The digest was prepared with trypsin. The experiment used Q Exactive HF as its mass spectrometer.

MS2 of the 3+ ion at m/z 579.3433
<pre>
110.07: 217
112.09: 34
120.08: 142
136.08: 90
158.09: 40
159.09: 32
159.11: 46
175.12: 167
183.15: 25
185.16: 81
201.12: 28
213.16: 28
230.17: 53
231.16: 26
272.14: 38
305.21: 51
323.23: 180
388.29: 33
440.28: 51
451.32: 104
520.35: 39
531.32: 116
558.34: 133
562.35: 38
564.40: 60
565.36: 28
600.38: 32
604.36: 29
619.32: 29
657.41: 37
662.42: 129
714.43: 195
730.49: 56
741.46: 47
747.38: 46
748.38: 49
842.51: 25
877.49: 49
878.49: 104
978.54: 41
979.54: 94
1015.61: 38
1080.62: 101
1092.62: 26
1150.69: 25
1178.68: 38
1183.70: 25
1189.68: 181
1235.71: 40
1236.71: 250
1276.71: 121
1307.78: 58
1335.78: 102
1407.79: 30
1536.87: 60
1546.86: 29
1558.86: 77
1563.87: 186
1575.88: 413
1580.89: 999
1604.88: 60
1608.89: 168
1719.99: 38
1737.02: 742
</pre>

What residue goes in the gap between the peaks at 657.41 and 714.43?
The residue mass of glycine (G) is 57.02, which matches the gap of 57.02.

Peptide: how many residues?
Number of residues: 13.

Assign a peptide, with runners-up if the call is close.
[+304.2071]-RSPLTYGVGVLNR
Assignment confidence: 0.99

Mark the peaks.
112.09: imm R-NH3
136.08: imm Y
158.09: y_1-NH3
175.12: y_1
231.16: b_1^2+
272.14: y_2-NH3
305.21: tag ion
520.35: a_2
531.32: b_2-NH3
558.34: y_5
657.41: y_6
714.43: y_7
741.46: b_4-NH3
842.51: b_5-NH3
877.49: y_8
978.54: y_9
1150.69: a_8
1178.68: b_8
1235.71: b_9

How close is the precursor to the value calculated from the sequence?
Theoretical m/z = 579.3428, thus error = +0.9 ppm.

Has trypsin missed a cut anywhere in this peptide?
n = 1; after R1.